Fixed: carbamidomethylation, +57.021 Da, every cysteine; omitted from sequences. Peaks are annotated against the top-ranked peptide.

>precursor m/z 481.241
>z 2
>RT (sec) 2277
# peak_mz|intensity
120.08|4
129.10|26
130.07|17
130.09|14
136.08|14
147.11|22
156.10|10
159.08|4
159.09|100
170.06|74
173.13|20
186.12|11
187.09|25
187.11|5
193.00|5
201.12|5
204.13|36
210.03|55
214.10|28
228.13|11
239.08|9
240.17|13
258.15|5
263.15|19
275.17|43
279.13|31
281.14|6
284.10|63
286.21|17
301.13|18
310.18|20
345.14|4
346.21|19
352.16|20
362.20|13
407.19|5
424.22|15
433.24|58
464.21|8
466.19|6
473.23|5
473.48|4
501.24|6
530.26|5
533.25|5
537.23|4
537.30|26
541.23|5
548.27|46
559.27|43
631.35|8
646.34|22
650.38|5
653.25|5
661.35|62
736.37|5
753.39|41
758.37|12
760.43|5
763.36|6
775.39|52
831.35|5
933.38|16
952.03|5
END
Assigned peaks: {"147.11": "y1 +K", "204.13": "y2 +G", "275.17": "y3 +A", "346.21": "y4 +A", "433.24": "y5 +S", "548.27": "y6 +D", "661.35": "y7 +L", "775.39": "y8 +N", "301.13": "b2 +WN", "129.10": "y1-H2O", "130.09": "y1-NH3", "186.12": "y2-H2O", "187.11": "y2-NH3", "258.15": "y3-NH3", "530.26": "y6-H2O", "758.37": "y8-NH3", "284.10": "b2-NH3", "159.08": "int SA", "228.13": "int NL", "345.14": "int DSAA", "159.09": "imm W"}
Interpretation: WNLDSAAGK (confidence 0.99)
Modified residues: none | Elemental formula: C42H64N12O14 | Theoretical neutral mass: 960.4665 Da | Matched intensity: 48% | From protein: 3-oxo-5-alpha-steroid 4-dehydrogenase, putative (PF3D7_1135900, Q8II05) | Position in protein: 44-52 | Taxon: Plasmodium falciparum | Precursor neutral mass: 960.467 Da | Order taken from the database: none

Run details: Source species: Plasmodium falciparum 3D7. Experimental condition: strain: 3D7; material: schizont-stage parasites (saponin-lysed infected erythrocytes); treatment: vehicle (DMSO); time: 11 hours labelling, 34 to 45 hours post-invasion; medium: RPMI 1640 with Albumax II; extract: YnMyr-labelled proteins, neutravidin enriched. Cleaved with trypsin. Instrument: Q Exactive.